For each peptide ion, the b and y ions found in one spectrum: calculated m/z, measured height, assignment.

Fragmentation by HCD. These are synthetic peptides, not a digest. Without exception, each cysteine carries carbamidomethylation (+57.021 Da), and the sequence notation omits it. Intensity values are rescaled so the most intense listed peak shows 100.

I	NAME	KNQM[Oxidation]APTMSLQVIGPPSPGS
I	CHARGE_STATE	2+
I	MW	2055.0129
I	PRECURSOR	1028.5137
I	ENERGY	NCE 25
1515.766; 11 b14
1458.744; 29 b13
1345.660; 11 b12
1246.592; 6 b11
1118.533; 6 b10
1005.449; 3 b9
975.992; 11 b19++
918.417; 9 b8
898.955; 14 b17++
810.436; 6 y9
806.913; 6 b15++
711.367; 26 y8
673.334; 6 b12++
623.800; 3 b11++
598.283; 100 y7
589.276; 14 b5
541.262; 91 y6
444.209; 6 y5
260.124; 31 y3
END

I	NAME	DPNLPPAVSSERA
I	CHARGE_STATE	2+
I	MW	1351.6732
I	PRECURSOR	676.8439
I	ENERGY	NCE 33
1140.601; 2 y11
1026.558; 4 y10
913.474; 100 y9
816.421; 21 y8
719.368; 3 y7
648.331; 3 y6
549.263; 5 y5
537.267; 1 b5
462.231; 1 y4
457.241; 44 y9++
440.214; 16 b4
408.714; 9 y8++
327.130; 51 b3
246.156; 3 y2
213.087; 17 b2
END

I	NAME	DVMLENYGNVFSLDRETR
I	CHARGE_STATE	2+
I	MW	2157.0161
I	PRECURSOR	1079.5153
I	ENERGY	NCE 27
1882.864; 3 b16
1135.509; 12 b10
1022.002; 100 y17++
972.468; 2 y16++
865.376; 10 b7
785.884; 30 y13++
728.863; 7 y12++
588.270; 3 b5
561.310; 54 y4
459.227; 4 b4
405.209; 4 y3
346.143; 8 b3
276.167; 38 y2
215.103; 3 b2
175.119; 10 y1
END